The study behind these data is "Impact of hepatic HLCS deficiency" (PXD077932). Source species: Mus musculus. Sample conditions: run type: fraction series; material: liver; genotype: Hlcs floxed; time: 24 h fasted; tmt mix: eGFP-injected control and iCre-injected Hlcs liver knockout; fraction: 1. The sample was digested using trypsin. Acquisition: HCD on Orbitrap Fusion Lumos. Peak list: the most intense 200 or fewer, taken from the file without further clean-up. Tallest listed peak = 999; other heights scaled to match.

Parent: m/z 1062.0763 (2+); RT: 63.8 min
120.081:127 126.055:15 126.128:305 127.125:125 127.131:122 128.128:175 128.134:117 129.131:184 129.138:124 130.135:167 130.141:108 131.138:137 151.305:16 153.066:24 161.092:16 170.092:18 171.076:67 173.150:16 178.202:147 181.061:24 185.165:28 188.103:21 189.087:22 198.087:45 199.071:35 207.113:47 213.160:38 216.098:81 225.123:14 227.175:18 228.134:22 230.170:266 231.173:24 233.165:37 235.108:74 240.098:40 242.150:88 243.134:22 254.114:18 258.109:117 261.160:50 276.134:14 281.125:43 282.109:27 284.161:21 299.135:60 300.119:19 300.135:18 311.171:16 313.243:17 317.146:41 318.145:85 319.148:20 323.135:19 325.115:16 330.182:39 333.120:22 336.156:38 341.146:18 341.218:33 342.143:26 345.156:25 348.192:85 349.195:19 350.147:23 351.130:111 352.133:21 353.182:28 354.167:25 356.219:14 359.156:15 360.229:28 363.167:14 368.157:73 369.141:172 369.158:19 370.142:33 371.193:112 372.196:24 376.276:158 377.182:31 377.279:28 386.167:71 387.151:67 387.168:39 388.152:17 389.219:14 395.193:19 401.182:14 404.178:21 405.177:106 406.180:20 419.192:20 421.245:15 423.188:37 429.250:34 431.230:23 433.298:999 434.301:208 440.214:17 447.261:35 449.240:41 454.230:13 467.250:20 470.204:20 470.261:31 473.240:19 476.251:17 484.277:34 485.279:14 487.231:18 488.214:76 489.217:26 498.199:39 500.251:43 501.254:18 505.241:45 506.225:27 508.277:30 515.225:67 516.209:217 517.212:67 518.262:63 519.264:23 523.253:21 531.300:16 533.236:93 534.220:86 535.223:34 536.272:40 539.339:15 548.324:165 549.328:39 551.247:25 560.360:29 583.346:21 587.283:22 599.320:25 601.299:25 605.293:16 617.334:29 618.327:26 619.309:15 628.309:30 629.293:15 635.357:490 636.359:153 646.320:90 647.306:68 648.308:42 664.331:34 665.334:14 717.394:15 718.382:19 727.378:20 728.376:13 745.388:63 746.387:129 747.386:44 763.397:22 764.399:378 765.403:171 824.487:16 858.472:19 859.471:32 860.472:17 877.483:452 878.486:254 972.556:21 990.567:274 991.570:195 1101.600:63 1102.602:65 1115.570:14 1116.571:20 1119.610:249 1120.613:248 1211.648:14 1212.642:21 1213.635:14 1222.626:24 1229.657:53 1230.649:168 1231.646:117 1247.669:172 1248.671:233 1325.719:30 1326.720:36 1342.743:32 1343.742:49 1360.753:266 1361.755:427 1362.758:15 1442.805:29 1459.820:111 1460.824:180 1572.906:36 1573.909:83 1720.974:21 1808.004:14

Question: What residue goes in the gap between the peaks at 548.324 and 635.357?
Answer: Delta = 87.033; match: serine (S) (residue mass 87.032).

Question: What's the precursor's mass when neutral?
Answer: Neutral mass: 2122.138 Da; formula: (m/z − 1.00728) × 2.

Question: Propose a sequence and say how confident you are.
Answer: {"QSTSFLVLQEILESDGK[TMT6plex]": "99%"}

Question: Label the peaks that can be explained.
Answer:
433.298,y2
635.357,y4
877.483,y6
1361.755,y10 isotope
764.399,y5
126.128,reporter
990.567,y7
230.170,whole tag
1360.753,y10
878.486,y6 isotope
1119.610,y8
1120.613,y8 isotope
1248.671,y9 isotope
434.301,y2 isotope
991.570,y7 isotope
129.131,reporter
1460.824,y11 isotope
128.128,reporter
1247.669,y9
765.403,y5 isotope
1230.649,y9-NH3
130.135,reporter
548.324,y3
376.276,y1
636.359,y4 isotope
131.138,reporter
746.387,y5-H2O
120.081,F immonium
127.125,reporter
129.138,reporter
127.131,reporter
128.134,reporter
258.109,int. QE
1231.646,y9-NH3 isotope
371.193,int. LQE
1459.820,y11
130.141,reporter
533.236,b5-H2O
646.320,b6-H2O
242.150,int. LQ
534.220,b5-NH3
348.192,int. SFL
318.145,int. TSF-H2O
216.098,b2
235.108,int. SF
386.167,b4-H2O
647.306,b6-NH3
387.151,b4-NH3
171.076,int. ST-H2O
1102.602,y8-H2O isotope
745.388,b7-H2O
1101.600,y8-H2O
299.135,b3-H2O
261.160,int. FL
207.113,int. SF-CO
198.087,b2-H2O
747.386,y5-H2O isotope
648.308,b6-NH3 isotope
317.146,b3
449.240,int. TSFL
240.098,int. QE-H2O
330.182,int. SFL-H2O
387.168,b4-H2O isotope
549.328,y3 isotope
213.160,int. LV
336.156,int. TSF
423.188,int. STSF
233.165,int. FL-CO
1572.906,y12
447.261,int. SFLV
199.071,b2-NH3
535.223,b5-NH3 isotope
664.331,b6
484.277,int. LQEI
341.218,int. VLQ
470.261,int. VLQE
1442.805,y11-NH3
185.165,int. LV-CO
353.182,int. LQE-H2O
360.229,int. FLV
377.279,y1 isotope
618.327,y4-NH3
551.247,b5
372.196,int. LQE isotope
231.173,whole tag isotope
189.087,int. ST
763.397,b7
243.134,int. EI
523.253,a5
972.556,y7-H2O
188.103,a2
404.178,b4
319.148,int. TSF-H2O isotope
1116.571,b10-H2O isotope
349.195,int. SFL isotope
858.472,b8-H2O
300.119,b3-NH3
300.135,b3-H2O isotope
227.175,int. IL
388.152,b4-NH3 isotope
161.092,int. ST-CO
531.300,y3-NH3
1362.758,y10 2nd isotope
1115.570,b10-H2O
485.279,int. LQEI isotope
225.123,int. EI-H2O
665.334,b6 isotope
356.219,int. EIL